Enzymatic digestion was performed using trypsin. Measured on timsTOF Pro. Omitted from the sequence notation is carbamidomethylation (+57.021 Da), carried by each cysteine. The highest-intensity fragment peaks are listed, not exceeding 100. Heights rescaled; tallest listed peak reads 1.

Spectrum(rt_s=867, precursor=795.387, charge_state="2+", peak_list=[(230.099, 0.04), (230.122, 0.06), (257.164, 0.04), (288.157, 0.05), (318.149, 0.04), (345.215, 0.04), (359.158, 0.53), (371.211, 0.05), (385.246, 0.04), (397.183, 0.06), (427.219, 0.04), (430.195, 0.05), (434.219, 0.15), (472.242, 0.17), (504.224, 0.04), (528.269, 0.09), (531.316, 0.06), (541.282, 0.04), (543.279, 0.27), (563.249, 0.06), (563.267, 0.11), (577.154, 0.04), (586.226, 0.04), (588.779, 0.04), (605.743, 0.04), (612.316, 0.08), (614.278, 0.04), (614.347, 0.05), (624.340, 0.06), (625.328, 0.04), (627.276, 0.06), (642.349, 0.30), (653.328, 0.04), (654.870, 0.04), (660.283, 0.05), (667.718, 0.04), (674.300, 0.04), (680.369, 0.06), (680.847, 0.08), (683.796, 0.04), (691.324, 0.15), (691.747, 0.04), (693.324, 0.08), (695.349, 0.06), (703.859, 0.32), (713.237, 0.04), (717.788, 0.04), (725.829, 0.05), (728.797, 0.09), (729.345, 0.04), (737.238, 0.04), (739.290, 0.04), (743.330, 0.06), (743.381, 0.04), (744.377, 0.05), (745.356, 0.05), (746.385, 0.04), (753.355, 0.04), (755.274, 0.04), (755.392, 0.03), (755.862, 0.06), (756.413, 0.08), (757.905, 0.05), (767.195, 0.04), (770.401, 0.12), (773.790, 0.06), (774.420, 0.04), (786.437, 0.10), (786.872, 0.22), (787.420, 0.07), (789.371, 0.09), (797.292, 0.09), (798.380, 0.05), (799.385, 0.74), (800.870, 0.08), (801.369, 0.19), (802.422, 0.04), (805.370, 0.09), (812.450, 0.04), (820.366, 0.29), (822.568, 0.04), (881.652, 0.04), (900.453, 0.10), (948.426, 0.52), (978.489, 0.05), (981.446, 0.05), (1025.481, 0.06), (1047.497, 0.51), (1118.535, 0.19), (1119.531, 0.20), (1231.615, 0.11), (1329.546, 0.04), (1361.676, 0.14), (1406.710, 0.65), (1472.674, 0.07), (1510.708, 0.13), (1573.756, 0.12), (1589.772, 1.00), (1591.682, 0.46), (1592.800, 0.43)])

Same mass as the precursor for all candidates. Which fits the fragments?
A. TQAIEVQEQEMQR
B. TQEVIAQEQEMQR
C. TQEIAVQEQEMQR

C, sequence TQEIAVQEQEMQR. How many b and y ions match? 10 for A, 9 for B and 13 for C.

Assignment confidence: 99%
Peak labels: 359.158: b3, 434.219: y3, 472.242: b4, 543.279: b5, 563.267: y4, 624.340: b6-H2O, 625.328: b6-NH3, 642.349: b6, 674.300: y5-NH3, 691.324: y5, 770.401: b7, 786.872: prec-NH3(2+), 820.366: y6, 948.426: y7, 1047.497: y8, 1118.535: y9, 1119.531: y9 M+1, 1231.615: y10, 1589.772: prec